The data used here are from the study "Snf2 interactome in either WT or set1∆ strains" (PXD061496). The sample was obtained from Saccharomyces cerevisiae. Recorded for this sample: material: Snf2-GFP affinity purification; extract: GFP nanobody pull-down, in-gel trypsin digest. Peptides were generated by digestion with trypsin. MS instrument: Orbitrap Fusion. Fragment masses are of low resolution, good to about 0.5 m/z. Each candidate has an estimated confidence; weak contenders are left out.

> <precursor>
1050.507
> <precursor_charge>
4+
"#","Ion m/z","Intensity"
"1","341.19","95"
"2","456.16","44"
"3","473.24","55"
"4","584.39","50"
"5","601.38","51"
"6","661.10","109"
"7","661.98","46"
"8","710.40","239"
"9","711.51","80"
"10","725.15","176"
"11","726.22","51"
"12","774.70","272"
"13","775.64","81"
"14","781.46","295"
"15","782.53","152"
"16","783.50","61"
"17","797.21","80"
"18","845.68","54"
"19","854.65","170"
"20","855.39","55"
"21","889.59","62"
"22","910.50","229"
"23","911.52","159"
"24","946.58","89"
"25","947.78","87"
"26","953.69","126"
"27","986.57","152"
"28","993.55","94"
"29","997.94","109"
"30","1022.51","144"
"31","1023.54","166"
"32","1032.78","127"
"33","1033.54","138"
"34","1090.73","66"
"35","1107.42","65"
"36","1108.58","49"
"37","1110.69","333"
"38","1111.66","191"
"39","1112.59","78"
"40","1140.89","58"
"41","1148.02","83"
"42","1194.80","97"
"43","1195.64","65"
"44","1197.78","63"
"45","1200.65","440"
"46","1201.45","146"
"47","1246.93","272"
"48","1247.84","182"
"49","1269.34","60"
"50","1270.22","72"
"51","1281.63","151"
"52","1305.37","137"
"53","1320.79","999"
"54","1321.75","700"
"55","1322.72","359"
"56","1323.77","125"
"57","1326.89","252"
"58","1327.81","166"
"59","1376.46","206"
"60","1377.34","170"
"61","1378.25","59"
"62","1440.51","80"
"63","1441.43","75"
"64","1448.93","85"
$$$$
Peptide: NPFNKPNIETGENHN[Deamidated]GQSISNENDVKPISIEAPQFYR [tentative] or NPFNKPNIETGENHNGQSISNEN[Deamidated]DVKPISIEAPQFYR [speculative] or NPFNKPNIETGEN[Deamidated]HNGQSISNENDVKPISIEAPQFYR [speculative] or NPFNKPNIETGENHNGQSISN[Deamidated]ENDVKPISIEAPQFYR [speculative]
Too few site-determining ions to place the modification firmly.
Peaks accounted for under the best match: y5 at 710.40; y6 +A at 781.46; y7 +E at 910.50; y8 +I at 1023.54; y11 +PIS at 1320.79; y12 +K at 1448.93; y12^2 at 725.15; y13^2 +V at 774.70; y22^2 at 1246.93; y32^3 at 1200.65; b4 at 473.24; b5 +K at 601.38; b14^2 at 797.21; b15^2 +N[Deamidated] at 854.65; b20^2 at 1090.73; b21^2 +N at 1148.02; b23^2 +EN at 1269.34; b24^2 +D at 1326.89; b25^2 +V at 1376.46; b26^2 +K at 1440.51; b3-H2O at 341.19; b5-NH3 at 584.39; y11^2 or b18^3 at 661.10; y16^2 or y25^3 at 953.69; y9 or y19^2 at 1110.69; y5+i at 711.51; y6+i at 782.53; y7+i at 911.52; y11+i at 1321.75